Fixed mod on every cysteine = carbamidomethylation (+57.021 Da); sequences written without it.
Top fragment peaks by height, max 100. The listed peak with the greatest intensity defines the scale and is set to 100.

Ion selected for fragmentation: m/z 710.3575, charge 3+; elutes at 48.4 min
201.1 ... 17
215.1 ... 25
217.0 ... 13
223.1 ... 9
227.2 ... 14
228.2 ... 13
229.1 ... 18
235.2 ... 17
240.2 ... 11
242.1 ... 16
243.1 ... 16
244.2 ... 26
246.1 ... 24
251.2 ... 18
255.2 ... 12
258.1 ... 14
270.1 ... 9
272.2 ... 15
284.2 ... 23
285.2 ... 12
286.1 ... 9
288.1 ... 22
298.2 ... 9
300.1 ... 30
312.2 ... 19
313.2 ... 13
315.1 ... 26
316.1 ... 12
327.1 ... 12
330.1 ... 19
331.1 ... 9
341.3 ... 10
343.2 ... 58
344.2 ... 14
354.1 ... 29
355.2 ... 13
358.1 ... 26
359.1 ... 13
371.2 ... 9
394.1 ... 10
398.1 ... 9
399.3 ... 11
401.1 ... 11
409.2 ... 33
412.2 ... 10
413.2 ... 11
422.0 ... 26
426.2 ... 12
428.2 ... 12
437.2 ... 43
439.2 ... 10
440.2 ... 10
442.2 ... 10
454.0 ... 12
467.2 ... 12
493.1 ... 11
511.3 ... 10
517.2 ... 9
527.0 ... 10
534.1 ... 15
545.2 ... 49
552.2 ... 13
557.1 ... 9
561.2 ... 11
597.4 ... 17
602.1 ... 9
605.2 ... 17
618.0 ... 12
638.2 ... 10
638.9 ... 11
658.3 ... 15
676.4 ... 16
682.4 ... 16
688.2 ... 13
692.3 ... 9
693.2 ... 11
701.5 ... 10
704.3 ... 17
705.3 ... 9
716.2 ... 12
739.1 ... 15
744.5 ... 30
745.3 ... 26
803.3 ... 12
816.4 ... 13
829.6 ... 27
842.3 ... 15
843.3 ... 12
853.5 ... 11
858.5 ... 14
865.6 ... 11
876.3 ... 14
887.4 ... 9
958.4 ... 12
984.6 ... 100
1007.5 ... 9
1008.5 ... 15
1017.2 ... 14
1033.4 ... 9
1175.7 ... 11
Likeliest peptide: LTDAAGILVCDFHNCVPVK
Confidence in the match: very strong
Alternatives: none
Modified residues: only the fixed ones
Calculated monoisotopic mass: 2128.0445 Da
Share of listed intensity explained: 18%
Cleavages seen: 13 of 18
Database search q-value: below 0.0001
Protein: Probable murein peptide carboxypeptidase (ykfA, O34851)
Location: 236-254
Taxon: Bacillus subtilis
Measured neutral mass: 2128.051 Da
Order taken from the database: G6-I7, L8-V9, C10-F12, V18-K19
Marked peaks: 215.1 [b2], 246.1 [y2], 312.2 [b3-H2O], 330.1 [b3], 343.2 [y3], 401.1 [b4], 442.2 [y4], 511.3 [b6-H2O], 602.1 [y5], 638.2 [y10++], 716.2 [y6], 744.5 [y12++], 829.6 [y14++], 853.5 [y7], 1008.5 [y18++]

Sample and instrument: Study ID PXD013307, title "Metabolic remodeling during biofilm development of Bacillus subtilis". In terms of species, the sample is from Bacillus subtilis subsp. subtilis NCIB 3610 = ATCC 6051 = DSM 10. The sample: strain: NCIB 3610; material: pellicle biofilm cells; time: 28 h. The protease used was trypsin. Which fragmentation method? HCD. The fragment scans are low resolution (about ±0.5 m/z).